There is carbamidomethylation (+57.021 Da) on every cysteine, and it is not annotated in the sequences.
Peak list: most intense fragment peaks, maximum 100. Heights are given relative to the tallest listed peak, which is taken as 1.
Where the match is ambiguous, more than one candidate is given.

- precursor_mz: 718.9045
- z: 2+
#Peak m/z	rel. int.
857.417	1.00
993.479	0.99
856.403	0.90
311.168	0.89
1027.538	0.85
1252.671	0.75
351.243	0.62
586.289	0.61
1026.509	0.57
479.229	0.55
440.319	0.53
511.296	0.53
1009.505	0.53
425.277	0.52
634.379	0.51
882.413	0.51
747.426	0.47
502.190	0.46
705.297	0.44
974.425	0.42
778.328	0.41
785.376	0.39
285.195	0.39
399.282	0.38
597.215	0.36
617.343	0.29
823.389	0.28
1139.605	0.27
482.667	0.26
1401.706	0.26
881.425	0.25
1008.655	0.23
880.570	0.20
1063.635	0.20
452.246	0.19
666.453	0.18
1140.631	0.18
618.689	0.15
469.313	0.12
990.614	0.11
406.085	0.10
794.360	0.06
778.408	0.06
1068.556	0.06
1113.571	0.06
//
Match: ALLLGLACNHNLK (confident, 99%)
Elemental formula: C63H109N19O17S
Mass error: -1.7 ppm
Matched intensity: 19%
Bond coverage: 6 of 12
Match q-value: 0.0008
From protein: F-actin-uncapping protein LRRC16A (CARMIL1, Q5VZK9)
Taxon: Homo sapiens
Precursor neutral mass: 1435.794 Da
Order not shown by the fragments: A1-L2, G5-L6, C8-N9, H10-K13
Fragment matches: {"y4": 511.296, "y6": 785.376, "y7": 856.403, "y9": 1026.509, "y10": 1139.605, "y11": 1252.671}

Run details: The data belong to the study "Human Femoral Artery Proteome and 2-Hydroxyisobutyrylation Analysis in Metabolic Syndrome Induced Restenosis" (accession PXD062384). The sample derives from Homo sapiens. The proteins underwent trypsin digestion. Instrument for these spectra: timsTOF Pro. Where isotope peaks gave a fragment's charge, it was converted to its singly charged m/z.